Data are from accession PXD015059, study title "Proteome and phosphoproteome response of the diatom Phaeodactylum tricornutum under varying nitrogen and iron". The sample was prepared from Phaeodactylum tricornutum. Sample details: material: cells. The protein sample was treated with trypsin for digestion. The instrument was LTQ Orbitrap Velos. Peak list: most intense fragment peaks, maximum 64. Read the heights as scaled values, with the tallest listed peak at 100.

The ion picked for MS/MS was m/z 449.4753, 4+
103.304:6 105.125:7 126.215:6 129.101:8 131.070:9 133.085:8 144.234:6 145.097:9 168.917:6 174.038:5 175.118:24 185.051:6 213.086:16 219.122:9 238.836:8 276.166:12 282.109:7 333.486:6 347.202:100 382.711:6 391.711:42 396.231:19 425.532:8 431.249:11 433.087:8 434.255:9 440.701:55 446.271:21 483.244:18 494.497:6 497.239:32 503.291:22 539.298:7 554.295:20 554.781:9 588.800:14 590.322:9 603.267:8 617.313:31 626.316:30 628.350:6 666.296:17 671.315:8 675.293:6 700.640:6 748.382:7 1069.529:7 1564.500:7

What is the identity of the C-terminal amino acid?
Residue: arginine (R).

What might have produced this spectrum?
(itraq8)-RHS(ph)DLPDSGVATR, 0.99

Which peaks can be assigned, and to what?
[(347.202, "y3+"), (440.701, "b4++"), (391.711, "b4-H3PO4++"), (497.239, "b5++"), (626.316, "b9-H3PO4++"), (175.118, "y1+"), (503.291, "y5+"), (446.271, "y4+"), (554.295, "b7-H3PO4++"), (666.296, "b9-H2O++"), (213.086, "int. PD"), (276.166, "y2+"), (590.322, "y6+")]

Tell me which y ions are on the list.
y1, y2, y3, y4, y5 and y6.

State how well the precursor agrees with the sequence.
Compared with the calculated m/z (449.4755), the error amounts to -0.4 ppm.

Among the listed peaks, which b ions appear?
b4 and b5.

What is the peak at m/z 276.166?
Identity of m/z 276.166: y2+ - the last 2 residues (TR), charge 1+.